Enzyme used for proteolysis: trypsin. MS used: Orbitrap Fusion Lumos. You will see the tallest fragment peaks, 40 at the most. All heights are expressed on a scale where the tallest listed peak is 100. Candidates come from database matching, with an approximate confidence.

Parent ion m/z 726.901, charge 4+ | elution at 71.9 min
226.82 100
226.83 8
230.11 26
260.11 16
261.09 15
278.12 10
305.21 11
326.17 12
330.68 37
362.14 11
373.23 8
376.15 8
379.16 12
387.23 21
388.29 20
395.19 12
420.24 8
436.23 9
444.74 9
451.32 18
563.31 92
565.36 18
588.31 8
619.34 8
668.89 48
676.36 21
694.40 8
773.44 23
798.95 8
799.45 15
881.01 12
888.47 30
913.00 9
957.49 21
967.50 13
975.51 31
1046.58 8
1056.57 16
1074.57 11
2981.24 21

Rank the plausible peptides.
[+304.2071]-DQAGIDK[+304.2071]IM[+15.9949]IDLDGTENK[+304.2071]
Chance of being right: 99%

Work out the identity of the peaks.
b7++ at 668.89, b4 at 676.36, y1 at 451.32, y2 at 565.36, y6 at 967.50, cleaved tag at 305.21, b11++ at 913.00, b3 at 619.34, y3 at 694.40, b1 at 420.24, internal M[+15.9949]ID at 376.15, b9++ at 798.95

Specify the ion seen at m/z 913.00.
The peak at m/z 913.00 is the ion b11++, which here means the first 11 residues (DQAGIDKIMID), charge 2+.

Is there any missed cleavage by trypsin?
No cut occurred after K7, so the count is 1.

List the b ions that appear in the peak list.
b1, b3, b4, b7, b9 and b11.

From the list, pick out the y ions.
y1, y2, y3 and y6.